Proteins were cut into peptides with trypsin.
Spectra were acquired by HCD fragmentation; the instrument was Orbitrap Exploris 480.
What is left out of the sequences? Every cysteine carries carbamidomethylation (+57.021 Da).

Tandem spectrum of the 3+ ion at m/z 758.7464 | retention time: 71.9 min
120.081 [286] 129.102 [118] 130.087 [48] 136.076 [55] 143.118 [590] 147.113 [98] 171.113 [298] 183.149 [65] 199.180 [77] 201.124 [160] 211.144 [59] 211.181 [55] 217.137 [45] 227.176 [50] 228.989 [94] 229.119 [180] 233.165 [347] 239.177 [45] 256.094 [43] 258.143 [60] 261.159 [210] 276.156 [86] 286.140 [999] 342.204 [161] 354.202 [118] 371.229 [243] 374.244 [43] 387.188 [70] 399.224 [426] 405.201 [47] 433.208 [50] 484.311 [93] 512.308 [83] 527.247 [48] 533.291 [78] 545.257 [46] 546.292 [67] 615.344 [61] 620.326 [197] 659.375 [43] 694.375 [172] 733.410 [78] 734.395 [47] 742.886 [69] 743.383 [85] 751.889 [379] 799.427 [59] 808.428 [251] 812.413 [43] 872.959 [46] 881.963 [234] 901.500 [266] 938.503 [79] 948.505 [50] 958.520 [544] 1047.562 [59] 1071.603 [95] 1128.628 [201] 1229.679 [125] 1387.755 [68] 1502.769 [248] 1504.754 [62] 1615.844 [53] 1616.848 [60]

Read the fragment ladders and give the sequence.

Precursor m/z 758.7464 at 3+ works out to 2273.217 Da neutral mass.

From a start of water plus a proton (19.018), the y ions read from the C-terminal end:
y1 147.113: +128.095 = K
y2 276.156: +129.043 = E
y3 405.201: +129.045 = E
y4 533.291: +128.090 = K
y5 620.326: +87.035 = S
y6 733.410: +113.084 = L/I
y8 901.500: +168.090 = a mass that would fit A + P
y9 958.520: +57.020 = G
y10 1071.603: +113.083 = L/I
y11 1128.628: +57.025 = G
y12 1229.679: +101.051 = T
y14 1387.755: +158.076 = a mass that would fit A + S, or G + T
y15 1502.769: +115.014 = perhaps D
y16 1615.844: +113.075 = L/I
Last y ion to whole peptide (MH+): 658.38 = residues left unassigned

b series, reading in from the N-terminus, initial value a proton (1.007):
b2 171.113: +170.106 = a mass that would fit A + V, or G + L/I
b3 286.140: +115.027 = D
b4 399.224: +113.084 = L/I
b5 512.308: +113.084 = L/I
b6 659.375: +147.067 = F

Partial sequence: <170.106>DLLFL<115.014><158.076>TGLG<168.090>LSKEEK. Any L could be I.

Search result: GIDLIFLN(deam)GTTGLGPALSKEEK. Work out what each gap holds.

The gap of 170.106 is GI, calculated 170.106.
The gap of 115.014 is N(deam), calculated 115.027.
The gap of 158.076 is GT, calculated 158.069.
The gap of 168.090 is PA, calculated 168.090.
Whole peptide: calculated 2273.215 Da, measured 2273.217.

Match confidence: 0.99
Labelled peaks: 120.081: Imm-F; 129.102: y1-18; 130.087: y1-17; 143.118: a2; 147.113: y1; 171.113: b2; 199.180: internal LI-28; 201.124: internal LS; 227.176: internal LI; 229.119: internal ID; 233.165: internal IF-28; 258.143: a3; 261.159: internal IF; 276.156: y2; 286.140: b3; 342.204: internal IDL; 371.229: a4; 374.244: internal LIF; 387.188: y3-18; 399.224: b4; 405.201: y3; 433.208: internal FLN(deam)G; 484.311: a5; 512.308: b5; 533.291: y4; 615.344: y12^2+; 620.326: y5; 659.375: b6; 694.375: y14^2+; 733.410: y6; 742.886: y15-18^2+; 743.383: y15-17^2+; 751.889: y15^2+; 799.427: y16-18^2+; 808.428: y16^2+; 872.959: y17-18^2+; 881.963: y17^2+; 901.500: y8; 938.503: y18^2+; 958.520: y9; 1071.603: y10; 1128.628: y11; 1229.679: y12; 1387.755: y14; 1502.769: y15; 1615.844: y16; 1616.848: y16 13C